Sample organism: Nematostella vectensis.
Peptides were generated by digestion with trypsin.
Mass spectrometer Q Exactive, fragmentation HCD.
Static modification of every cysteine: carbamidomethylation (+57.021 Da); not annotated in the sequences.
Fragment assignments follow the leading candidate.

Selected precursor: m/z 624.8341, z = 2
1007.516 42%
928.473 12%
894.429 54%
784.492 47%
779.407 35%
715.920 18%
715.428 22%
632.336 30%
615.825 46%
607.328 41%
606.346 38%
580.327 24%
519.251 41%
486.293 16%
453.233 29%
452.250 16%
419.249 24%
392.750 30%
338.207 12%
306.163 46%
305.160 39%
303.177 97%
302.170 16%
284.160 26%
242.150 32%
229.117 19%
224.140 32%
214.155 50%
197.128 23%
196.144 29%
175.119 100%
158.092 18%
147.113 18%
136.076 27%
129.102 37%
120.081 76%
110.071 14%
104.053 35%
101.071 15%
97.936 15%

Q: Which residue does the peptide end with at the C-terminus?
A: R = arginine.

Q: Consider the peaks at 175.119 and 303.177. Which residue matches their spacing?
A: Gap: 128.058 | Match: glutamine (Q) | Residue mass: 128.059

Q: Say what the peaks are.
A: y1 175.119; y2 303.177; imm F 120.081; y7 894.429; a2 214.155; prec-H2O++ 615.825; y8 1007.516; y4 519.251; y6 779.407; b2-H2O 224.140; b2 242.150; y5 632.336; b4-NH3 453.233; internal ID 229.117; y1-NH3 158.092; b4-H2O 452.250; a1 101.071; b3-NH3 338.207; b8-H2O 928.473

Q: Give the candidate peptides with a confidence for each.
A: QLIDFITDQR
Chance of being right: 99%

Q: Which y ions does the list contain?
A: y1, y2, y4, y5, y6, y7 and y8.

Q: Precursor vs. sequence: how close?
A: Compared with the calculated m/z (624.8328), the error amounts to +2.1 ppm.

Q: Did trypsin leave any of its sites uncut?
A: Missed sites: 0.